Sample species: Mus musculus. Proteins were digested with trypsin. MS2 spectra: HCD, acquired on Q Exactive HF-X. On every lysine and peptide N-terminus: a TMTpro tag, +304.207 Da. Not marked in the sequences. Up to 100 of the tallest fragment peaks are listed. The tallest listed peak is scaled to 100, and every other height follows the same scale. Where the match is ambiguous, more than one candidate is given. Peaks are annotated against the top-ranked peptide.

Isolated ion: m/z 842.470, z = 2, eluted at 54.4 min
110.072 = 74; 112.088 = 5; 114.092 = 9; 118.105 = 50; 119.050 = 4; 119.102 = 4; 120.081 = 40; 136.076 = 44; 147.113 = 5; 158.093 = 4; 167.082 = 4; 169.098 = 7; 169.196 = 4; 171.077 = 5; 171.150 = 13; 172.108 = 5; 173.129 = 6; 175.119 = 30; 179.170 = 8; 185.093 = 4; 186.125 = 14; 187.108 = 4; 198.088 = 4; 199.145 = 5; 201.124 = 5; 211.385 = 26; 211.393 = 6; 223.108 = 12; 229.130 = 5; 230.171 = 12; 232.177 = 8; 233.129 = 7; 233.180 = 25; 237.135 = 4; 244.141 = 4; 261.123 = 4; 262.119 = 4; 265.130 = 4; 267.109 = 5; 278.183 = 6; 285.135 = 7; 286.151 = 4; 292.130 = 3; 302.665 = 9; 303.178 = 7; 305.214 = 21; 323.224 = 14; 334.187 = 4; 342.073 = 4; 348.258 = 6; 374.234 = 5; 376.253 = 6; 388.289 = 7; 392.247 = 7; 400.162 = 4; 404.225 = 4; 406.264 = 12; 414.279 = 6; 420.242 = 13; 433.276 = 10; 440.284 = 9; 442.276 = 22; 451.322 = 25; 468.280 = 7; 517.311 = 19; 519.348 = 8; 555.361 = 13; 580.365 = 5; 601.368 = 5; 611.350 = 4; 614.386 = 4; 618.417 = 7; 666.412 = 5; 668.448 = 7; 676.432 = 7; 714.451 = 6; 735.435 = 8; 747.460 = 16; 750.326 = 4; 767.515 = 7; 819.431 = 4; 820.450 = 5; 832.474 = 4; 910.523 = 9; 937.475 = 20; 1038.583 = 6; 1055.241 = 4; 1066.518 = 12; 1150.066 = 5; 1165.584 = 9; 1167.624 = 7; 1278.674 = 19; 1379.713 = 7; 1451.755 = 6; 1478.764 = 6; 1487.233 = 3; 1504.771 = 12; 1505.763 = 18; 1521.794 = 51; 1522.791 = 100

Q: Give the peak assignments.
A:
mz,ion
175.12,y1
303.18,y3
404.23,y4
517.31,y5
937.48,y8
1066.52,y9
1165.58,y10
1278.67,y11
406.26,b1
519.35,b2
618.42,b3
747.46,b4
910.52,b5
1038.58,b6
1167.62,b7
158.09,y1-NH3
229.13,y2-NH3
286.15,y3-NH3
112.09,imm. R-NH3
136.08,imm. Y
305.21,whole tag

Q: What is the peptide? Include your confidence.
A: TLVEYQELTGAR
Probability correct: 0.99
Next best: none in contention

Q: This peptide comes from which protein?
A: RNA-binding protein Nova-2 (Nova2, A0A1W2P872), residues 428 to 439; the same sequence is also encoded elsewhere (other genes: 1).

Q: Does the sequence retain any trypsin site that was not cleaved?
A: No missed cleavages.

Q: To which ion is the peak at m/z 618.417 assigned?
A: m/z 618.417 corresponds to b3, i.e. the first 3 residues (TLV), charge 1+.